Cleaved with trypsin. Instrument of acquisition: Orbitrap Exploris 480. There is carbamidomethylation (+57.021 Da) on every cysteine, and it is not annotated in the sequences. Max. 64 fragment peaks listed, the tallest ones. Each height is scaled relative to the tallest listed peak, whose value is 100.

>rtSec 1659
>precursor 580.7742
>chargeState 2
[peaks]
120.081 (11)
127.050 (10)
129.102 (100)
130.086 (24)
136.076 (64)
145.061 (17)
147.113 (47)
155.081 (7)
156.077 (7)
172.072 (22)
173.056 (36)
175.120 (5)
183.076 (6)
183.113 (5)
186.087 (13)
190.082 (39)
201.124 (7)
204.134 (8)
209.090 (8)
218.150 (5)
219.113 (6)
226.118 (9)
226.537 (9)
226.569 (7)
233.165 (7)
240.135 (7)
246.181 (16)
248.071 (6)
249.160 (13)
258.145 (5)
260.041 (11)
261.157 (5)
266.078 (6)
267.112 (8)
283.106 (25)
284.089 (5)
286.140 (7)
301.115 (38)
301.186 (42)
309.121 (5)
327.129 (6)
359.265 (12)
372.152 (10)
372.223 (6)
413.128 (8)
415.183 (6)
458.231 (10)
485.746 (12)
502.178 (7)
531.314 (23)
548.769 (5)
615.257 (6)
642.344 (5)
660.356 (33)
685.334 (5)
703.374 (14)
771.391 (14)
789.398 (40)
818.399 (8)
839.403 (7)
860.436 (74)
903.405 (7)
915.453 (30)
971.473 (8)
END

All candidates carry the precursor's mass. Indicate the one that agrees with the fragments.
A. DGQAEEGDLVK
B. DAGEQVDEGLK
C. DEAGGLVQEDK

Option A. Matches among the b and y ions: 10 for A, 2 for B and 1 for C.

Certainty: 0.99
Labelled peaks: 147.11 is y1; 246.18 is y2; 359.27 is y3; 531.31 is y5; 660.36 is y6; 789.40 is y7; 860.44 is y8; 173.06 is b2; 301.12 is b3; 372.15 is b4; 129.10 is y1-H2O; 130.09 is y1-NH3; 642.34 is y6-H2O; 771.39 is y7-H2O; 971.47 is y9-NH3; 485.75 is y9-H2O^2; 283.11 is b3-H2O; 284.09 is b3-NH3; 145.06 is a2; 186.09 is internal-GQ; 286.14 is internal-GDL; 415.18 is internal-EGDL